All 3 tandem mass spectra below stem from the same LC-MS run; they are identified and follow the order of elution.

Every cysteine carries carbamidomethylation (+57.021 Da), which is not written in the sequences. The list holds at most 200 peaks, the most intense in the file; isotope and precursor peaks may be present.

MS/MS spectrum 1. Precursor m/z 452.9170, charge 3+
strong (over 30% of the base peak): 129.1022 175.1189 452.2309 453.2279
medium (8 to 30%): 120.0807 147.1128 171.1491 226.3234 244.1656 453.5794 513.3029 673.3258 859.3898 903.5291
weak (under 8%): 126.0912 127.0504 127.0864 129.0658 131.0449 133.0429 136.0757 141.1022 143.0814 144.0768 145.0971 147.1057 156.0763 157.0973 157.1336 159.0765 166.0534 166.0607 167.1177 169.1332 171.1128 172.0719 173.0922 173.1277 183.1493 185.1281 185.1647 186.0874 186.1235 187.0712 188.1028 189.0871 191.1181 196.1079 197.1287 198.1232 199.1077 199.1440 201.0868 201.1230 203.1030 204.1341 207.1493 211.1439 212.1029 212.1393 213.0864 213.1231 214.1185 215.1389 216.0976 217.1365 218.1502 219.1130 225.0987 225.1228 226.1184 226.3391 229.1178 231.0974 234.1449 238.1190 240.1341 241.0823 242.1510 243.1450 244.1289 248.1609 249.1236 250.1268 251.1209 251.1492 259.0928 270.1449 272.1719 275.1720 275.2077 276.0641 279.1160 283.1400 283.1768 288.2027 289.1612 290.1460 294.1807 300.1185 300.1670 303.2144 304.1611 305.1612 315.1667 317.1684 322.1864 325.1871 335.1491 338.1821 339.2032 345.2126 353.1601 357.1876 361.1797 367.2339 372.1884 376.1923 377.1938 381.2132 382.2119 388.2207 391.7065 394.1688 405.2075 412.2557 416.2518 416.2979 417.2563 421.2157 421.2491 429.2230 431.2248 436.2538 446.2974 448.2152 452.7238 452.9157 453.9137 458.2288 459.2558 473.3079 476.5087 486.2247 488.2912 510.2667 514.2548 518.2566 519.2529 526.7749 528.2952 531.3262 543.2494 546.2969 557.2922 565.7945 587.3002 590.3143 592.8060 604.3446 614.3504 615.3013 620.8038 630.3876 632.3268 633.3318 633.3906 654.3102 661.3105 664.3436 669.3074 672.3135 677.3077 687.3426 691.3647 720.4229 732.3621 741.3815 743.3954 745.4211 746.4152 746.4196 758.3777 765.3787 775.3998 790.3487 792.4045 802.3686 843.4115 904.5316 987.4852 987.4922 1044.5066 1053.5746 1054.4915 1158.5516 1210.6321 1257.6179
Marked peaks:
y1-H2O: 129.1022
y1: 147.1128
b2-NH3: 211.1439
y2: 244.1656
b3-H2O: 339.2032
y3: 345.2126
y10³⁺: 377.1938
y4: 416.2518
precursor³⁺: 452.9157
y5: 513.3029
b10²⁺: 557.2922
a5: 587.3002
y6: 614.3504
b5: 615.3013
b6: 743.3954
b11: 1210.6321
First choice: KVEEEKTPATPK
Certainty: good, 90%
Lower-ranked matches: n/a
Likely co-fragmented peptide: VVNGKGEGPASADR/3 at m/z 452.90, with y1 175.1189, b2 199.1440, y2 290.1460, y4 448.2152, y5 519.2529, y7 673.3258, y8 802.3686, y9 859.3898, y10 987.4852, y11 1044.5066, y12 1158.5516, y13 1257.6179

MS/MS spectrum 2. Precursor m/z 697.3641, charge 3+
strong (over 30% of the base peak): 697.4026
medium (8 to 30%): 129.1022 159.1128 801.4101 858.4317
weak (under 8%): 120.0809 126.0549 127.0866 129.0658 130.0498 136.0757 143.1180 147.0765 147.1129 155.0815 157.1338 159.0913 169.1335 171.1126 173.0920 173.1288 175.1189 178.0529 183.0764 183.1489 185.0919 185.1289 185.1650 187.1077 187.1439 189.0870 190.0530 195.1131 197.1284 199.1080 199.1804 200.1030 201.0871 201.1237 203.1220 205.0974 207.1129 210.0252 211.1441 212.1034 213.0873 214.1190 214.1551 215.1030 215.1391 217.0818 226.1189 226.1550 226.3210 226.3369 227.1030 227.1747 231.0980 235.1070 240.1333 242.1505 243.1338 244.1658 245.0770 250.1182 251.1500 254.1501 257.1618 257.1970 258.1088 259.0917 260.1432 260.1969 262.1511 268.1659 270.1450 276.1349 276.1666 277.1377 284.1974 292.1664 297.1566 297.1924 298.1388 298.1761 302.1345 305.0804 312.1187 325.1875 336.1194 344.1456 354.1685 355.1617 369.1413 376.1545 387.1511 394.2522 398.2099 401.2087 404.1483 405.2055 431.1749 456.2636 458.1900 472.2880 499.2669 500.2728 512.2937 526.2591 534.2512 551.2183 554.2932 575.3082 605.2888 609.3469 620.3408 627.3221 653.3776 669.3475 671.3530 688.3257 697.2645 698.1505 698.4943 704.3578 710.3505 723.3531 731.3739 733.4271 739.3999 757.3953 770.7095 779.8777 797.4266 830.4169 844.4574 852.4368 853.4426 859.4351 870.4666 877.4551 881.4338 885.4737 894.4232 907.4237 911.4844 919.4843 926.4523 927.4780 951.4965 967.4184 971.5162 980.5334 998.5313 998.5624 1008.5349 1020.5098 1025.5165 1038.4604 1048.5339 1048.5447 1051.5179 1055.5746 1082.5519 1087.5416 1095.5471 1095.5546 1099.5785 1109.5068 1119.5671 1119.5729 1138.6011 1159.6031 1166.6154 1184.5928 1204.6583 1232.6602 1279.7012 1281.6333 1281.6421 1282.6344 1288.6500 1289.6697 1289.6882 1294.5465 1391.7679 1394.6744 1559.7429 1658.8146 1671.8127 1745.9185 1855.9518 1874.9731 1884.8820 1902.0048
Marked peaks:
Imm-Y: 136.0757
y1: 175.1189
a2: 207.1129
b2: 235.1070
internal GPV: 254.1501
internal LGP: 268.1659
y2: 276.1666
internal GPVA: 325.1875
internal EEQ-H2O: 369.1413
internal EEQ: 387.1511
y7²⁺: 401.2087
y3: 405.2055
internal AEET: 431.1749
internal KELE: 500.2728
y4: 534.2512
y5: 605.2888
b5: 620.3408
y6: 704.3578
b6: 733.4271
y7: 801.4101
b7-H2O: 844.4574
y8: 858.4317
y8 M+1: 859.4351
y16-H2O²⁺: 919.4843
y9: 971.5162
y10-NH3: 1082.5519
y10: 1099.5785
b9: 1119.5671
a10: 1204.6583
b10: 1232.6602
b11: 1289.6697
First choice: AYKKELEEQLGPVAEETR
Certainty: firm, 99%
Lower-ranked matches: n/a

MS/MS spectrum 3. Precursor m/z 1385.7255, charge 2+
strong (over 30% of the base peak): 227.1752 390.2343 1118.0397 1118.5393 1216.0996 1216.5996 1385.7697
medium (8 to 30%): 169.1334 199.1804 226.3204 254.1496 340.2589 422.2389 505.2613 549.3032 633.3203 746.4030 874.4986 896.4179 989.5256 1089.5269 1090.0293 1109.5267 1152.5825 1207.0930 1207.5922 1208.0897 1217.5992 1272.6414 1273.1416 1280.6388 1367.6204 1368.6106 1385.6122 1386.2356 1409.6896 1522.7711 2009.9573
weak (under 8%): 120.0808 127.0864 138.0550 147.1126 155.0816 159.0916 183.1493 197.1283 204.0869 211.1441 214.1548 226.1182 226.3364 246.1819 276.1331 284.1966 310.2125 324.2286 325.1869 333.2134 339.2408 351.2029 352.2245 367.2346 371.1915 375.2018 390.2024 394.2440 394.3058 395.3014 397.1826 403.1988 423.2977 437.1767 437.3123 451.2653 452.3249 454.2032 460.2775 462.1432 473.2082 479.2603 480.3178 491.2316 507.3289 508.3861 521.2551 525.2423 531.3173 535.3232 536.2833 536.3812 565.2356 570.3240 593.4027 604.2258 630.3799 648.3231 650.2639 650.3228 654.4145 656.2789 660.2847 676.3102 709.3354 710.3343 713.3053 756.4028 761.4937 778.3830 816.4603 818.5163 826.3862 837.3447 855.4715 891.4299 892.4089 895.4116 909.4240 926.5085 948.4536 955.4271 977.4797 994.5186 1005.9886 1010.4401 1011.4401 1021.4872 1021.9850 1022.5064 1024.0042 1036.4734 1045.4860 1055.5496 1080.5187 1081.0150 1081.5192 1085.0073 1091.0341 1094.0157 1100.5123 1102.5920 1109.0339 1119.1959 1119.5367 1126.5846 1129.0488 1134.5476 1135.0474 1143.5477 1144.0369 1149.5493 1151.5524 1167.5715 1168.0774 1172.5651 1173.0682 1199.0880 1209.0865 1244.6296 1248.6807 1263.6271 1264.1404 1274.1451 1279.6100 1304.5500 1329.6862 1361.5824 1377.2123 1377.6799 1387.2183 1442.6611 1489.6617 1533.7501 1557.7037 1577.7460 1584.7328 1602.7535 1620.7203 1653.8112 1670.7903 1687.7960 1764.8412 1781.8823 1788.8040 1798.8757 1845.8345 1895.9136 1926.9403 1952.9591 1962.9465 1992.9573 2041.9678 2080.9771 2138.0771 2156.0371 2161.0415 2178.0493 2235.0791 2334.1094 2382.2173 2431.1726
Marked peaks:
internal GP-CO: 127.0864
y1: 147.1126
internal GP: 155.0816
internal PV-CO: 169.1334
internal LP-CO: 183.1493
internal PV: 197.1283
a2: 199.1804
internal LP: 211.1441
internal GPA: 226.1182
b2: 227.1752
y2: 246.1819
internal PVG: 254.1496
internal LPV: 310.2125
internal ILP: 324.2286
internal VGPA: 325.1869
y3: 333.2134
b3: 340.2589
internal PVGP: 351.2029
internal LPVG: 367.2346
internal LEQ: 371.1915
y4: 390.2343
internal PAGGN: 397.1826
internal PVGPA: 422.2389
internal ILPV: 423.2977
b4: 437.3123
internal PVGPAG: 479.2603
y5: 505.2613
a5: 508.3861
internal PAGGNQ: 525.2423
b5: 536.3812
b6: 593.4027
y6: 633.3203
y7: 746.4030
b8: 761.4937
b9: 818.5163
y8: 874.4986
y16²⁺: 948.4536
y9: 989.5256
y20-H2O²⁺: 1080.5187
y20-NH3²⁺: 1081.0150
y20-NH3²⁺ M+1: 1081.5192
y20²⁺: 1089.5269
y20²⁺ M+1: 1090.0293
y21-H2O²⁺: 1109.0339
y21-NH3²⁺: 1109.5267
y21²⁺: 1118.0397
y21²⁺ M+1: 1118.5393
y10: 1152.5825
y22²⁺: 1167.5715
y22²⁺ M+1: 1168.0774
y23-H2O²⁺: 1207.0930
y23-NH3²⁺: 1207.5922
y23-NH3²⁺ M+1: 1208.0897
y23²⁺: 1216.0996
y23²⁺ M+1: 1216.5996
b13: 1248.6807
y11-NH3: 1263.6271
y24²⁺: 1272.6414
y24²⁺ M+1: 1273.1416
y11: 1280.6388
precursor-NH3²⁺: 1377.2123
y12: 1409.6896
y13: 1522.7711
y14: 1653.8112
y15-NH3: 1764.8412
y15: 1781.8823
y16: 1895.9136
y18: 2009.9573
y20: 2178.0493
y21: 2235.0791
y23: 2431.1726
First choice: LILPVGPAGGNQMLEQYDKLQDGSVK
Certainty: firm, 99%
Lower-ranked matches: n/a

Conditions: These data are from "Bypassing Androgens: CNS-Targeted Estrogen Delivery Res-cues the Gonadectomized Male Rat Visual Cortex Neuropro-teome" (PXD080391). Species of origin: Rattus norvegicus. Visual cortex homogenized in 8 M urea, reduced, alkylated, trypsin digested, C18 cleanup; nanoLC on PepMap Neo C18 with Orbitrap Exploris 480, positive mode, DDA (90 min gradient) and DIA (60 min, variable 8 m/z windows). Conditions of this sample: strain: Brown Norway; material: visual cortex; treatment: orchiectomy. Proteolytic enzyme: trypsin. Measured on Orbitrap Exploris 480.